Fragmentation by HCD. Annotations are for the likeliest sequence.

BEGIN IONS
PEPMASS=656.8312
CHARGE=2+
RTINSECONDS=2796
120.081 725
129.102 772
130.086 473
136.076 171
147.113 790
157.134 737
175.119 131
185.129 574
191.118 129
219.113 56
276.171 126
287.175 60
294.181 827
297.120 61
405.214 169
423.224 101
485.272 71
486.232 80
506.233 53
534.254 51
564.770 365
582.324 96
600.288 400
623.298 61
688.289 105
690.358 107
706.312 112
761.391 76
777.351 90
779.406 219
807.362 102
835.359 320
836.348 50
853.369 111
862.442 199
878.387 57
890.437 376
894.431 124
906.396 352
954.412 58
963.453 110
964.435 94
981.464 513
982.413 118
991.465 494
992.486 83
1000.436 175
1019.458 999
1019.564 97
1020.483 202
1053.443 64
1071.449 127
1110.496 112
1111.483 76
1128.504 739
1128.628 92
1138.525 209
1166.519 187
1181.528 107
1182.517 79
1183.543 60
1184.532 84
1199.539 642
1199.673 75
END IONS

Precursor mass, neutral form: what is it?
That works out to 1311.648 Da: (m/z − 1.00728) × 2.

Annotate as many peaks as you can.
147.113: y1
294.181: y2
423.224: y3
623.298: y5
779.406: y6
894.431: y7
981.464: y8
564.770: y9^2
600.288: y10^2
185.129: b2
534.254: b5
690.358: b6
761.391: b7
890.437: b8
129.102: y1-18
130.086: y1-17
276.171: y2-18
405.214: y3-18
963.453: y8-18
964.435: y8-17
157.134: a2
862.442: a8
191.118: int AF-28
219.113: int AF
486.232: int RAEE
506.233: int FSDR
120.081: imm F

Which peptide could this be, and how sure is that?
  IAFSDRAEEFK (confidence 99%)

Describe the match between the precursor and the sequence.
The deviation from the calculated m/z of 656.8302 is +1.5 ppm.

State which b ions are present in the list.
b2, b5, b6, b7 and b8.

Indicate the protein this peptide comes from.
Peroxiredoxin-1 (PRDX1, Q06830), residues 57 to 67.

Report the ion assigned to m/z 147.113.
The ion y1 gives the peak at m/z 147.113; it corresponds to the last residue (K), charge 1+.